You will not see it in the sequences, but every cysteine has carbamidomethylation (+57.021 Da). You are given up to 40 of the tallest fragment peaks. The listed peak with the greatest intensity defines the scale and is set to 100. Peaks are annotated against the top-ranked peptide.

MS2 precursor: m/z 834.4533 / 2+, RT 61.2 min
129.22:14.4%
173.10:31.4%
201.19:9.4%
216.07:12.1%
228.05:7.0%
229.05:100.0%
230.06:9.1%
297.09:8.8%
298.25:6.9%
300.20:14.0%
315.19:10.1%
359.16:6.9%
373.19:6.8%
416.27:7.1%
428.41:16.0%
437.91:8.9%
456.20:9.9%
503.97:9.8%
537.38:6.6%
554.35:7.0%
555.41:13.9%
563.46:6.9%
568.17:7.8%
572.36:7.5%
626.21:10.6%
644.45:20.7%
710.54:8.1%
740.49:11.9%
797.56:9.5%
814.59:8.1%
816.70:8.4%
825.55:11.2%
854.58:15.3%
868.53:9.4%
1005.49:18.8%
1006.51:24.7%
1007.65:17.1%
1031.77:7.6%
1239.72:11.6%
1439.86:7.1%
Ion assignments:
- y2+ +PL, 229.05
- y3+ +A, 300.20
- y4+ +K, 428.41
- y6+ +SE, 644.45
- y8+ +PL, 854.58
- b2+ +SI, 201.19
- b4+ +GT, 359.16
- b6+ +NV, 572.36
- b8+ +QN, 814.59
- b14+, 1439.86
- y7-NH3+, 740.49
- b5-NH3+, 456.20
- b6-H2O+, 554.35
- b6-NH3+, 555.41
- b10-H2O+, 1006.51
- a2+, 173.10
- precursor-H2O++, 825.55
- b10-H2O+ isotope, 1007.65
Candidates:
1. SIGTNVQNPLSEKAPL | 99%
Chemical formula: C72H122N20O25
Error: +1.8 ppm
Explained intensity: 62%
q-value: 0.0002
Protein's organism: Methylorubrum extorquens

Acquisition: Species: Methylorubrum extorquens PA1. Recorded for this sample: strain: PA1; material: bacterial cells. Digestion was done with trypsin. Spectra were recorded on Orbitrap Fusion using HCD fragmentation. Fragment tolerance: 0.5 m/z.